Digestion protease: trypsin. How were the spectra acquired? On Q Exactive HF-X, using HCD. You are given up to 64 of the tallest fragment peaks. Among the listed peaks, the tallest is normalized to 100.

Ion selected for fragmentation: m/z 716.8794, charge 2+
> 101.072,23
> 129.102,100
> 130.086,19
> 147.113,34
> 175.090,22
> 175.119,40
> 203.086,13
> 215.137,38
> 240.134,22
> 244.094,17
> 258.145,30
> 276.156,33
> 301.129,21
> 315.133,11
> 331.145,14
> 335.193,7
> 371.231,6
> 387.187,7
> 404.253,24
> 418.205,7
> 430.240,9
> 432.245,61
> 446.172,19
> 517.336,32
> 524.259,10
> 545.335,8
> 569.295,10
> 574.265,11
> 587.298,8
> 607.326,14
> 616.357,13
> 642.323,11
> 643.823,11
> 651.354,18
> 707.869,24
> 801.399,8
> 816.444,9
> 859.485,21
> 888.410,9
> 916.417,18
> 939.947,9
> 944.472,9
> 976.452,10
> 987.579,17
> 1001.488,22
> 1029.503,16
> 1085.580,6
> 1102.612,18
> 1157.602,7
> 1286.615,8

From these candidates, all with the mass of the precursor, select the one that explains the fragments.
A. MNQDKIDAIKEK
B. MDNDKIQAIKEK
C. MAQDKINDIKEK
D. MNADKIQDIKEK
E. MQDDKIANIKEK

Answer: C, MAQDKINDIKEK. Looking at matched b and y ions, we get 10 for A, 10 for B, 18 for C, 11 for D and 10 for E.

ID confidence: almost certain, 99%
Assigned peaks: 147.113 = y(1) | 276.156 = y(2) | 404.253 = y(3) | 517.336 = y(4) | 859.485 = y(7) | 430.240 = y(7) 2+ | 987.579 = y(8) | 1102.612 = y(9) | 651.354 = y(11) 2+ | 203.086 = b(2) | 331.145 = b(3) | 446.172 = b(4) | 574.265 = b(5) | 801.399 = b(7) | 916.417 = b(8) | 1029.503 = b(9) | 1157.602 = b(10) | 643.823 = b(11) 2+ | 129.102 = y(1)-H2O | 130.086 = y(1)-NH3 | 258.145 = y(2)-H2O | 1085.580 = y(9)-NH3 | 607.326 = y(10)-NH3 2+ | 175.090 = a(2) | 707.869 = precursor-H2O 2+ | 244.094 = int. QD | 315.133 = int. AQD | 371.231 = int. IKE | 101.072 = immonium Q